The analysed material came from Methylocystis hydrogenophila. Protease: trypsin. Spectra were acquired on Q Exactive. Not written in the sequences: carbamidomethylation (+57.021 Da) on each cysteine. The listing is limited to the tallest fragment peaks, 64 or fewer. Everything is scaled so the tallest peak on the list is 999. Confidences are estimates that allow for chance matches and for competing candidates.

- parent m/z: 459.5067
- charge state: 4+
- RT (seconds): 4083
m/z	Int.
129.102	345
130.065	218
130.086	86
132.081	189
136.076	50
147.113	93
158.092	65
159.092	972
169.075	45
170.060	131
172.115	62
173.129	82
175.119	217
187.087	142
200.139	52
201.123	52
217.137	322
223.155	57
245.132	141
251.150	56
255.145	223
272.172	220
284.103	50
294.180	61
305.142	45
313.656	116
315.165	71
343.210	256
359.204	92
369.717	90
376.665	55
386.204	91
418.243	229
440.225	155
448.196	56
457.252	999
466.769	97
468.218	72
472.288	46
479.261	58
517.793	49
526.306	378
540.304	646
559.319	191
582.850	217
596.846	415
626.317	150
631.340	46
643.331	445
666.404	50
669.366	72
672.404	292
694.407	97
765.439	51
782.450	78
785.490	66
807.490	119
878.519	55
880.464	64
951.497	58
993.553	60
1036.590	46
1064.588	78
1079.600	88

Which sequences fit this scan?
KADAPVRPPFLWNAPR
How sure: 99%

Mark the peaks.
175.119 (y1+), 272.172 (y2+), 343.210 (y3+), 457.252 (y4+), 643.331 (y5+), 200.139 (b2+), 315.165 (b3+), 386.204 (b4+), 369.717 (b7++), 418.243 (b8++), 466.769 (b9++), 1079.600 (b10+), 540.304 (b10++), 596.846 (b11++), 158.092 (y1-NH3+), 255.145 (y2-NH3+), 440.225 (y4-NH3+), 313.656 (y5-NH3++), 694.407 (PVRPPF internal), 159.092 (immonium W)

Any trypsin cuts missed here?
1 altogether: after K1.

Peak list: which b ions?
b2, b3, b4, b7, b8, b9, b10 and b11.